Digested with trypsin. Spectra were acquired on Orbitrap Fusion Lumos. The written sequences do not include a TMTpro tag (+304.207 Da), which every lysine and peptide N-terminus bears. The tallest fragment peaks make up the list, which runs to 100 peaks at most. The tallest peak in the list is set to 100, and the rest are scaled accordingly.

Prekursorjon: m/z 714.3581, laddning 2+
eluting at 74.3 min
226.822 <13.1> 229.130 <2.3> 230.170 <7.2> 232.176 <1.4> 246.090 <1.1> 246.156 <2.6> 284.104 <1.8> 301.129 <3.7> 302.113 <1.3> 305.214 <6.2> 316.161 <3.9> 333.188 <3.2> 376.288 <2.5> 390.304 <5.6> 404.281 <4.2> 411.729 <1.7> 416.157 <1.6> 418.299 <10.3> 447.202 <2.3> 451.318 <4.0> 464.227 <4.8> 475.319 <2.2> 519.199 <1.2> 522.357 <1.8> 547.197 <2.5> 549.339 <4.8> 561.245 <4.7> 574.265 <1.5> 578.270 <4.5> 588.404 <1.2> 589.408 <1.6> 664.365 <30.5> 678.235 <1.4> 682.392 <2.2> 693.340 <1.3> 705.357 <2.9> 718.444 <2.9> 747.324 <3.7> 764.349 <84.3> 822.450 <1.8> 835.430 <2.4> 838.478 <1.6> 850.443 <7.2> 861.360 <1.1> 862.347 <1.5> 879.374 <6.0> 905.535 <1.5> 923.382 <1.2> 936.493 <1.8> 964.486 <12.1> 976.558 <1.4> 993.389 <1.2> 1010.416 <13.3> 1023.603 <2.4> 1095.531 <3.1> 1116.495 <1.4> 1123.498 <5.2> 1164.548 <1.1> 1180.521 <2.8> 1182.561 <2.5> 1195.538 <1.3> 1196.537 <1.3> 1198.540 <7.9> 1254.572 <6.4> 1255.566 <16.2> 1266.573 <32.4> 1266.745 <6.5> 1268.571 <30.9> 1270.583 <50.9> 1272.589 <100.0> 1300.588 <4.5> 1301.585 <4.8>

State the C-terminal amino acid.
Residue: arginine (R).

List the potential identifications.
#1 LMDWNMSAR 99%

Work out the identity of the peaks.
y(2) = 246.16; y(3) = 333.19; y(4) = 464.23; y(5) = 578.27; y(6) = 764.35; y(7) = 879.37; y(8) = 1010.42; b(1) = 418.30; b(2) = 549.34; b(3) = 664.37; b(4) = 850.44; b(5) = 964.49; b(6) = 1095.53; b(7) = 1182.56; y(2)-NH3 = 229.13; y(3)-NH3 = 316.16; y(4)-NH3 = 447.20; y(5)-NH3 = 561.25; y(6)-NH3 = 747.32; y(7)-H2O = 861.36; y(7)-NH3 = 862.35; y(8)-NH3 = 993.39; b(7)-H2O = 1164.55; a(1) = 390.30; a(4) = 822.45; a(5) = 936.49; prec-H2O++ = 705.36; int(DWN) = 416.16; int(WNMS) = 519.20; int(MDWN) = 547.20; tag ion = 305.21

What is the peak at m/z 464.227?
m/z: 464.227 | Ion: y(4) | Description: the last 4 residues (MSAR), charge 1+

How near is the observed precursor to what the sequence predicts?
The computed m/z is 714.3584; the error is therefore -0.4 ppm.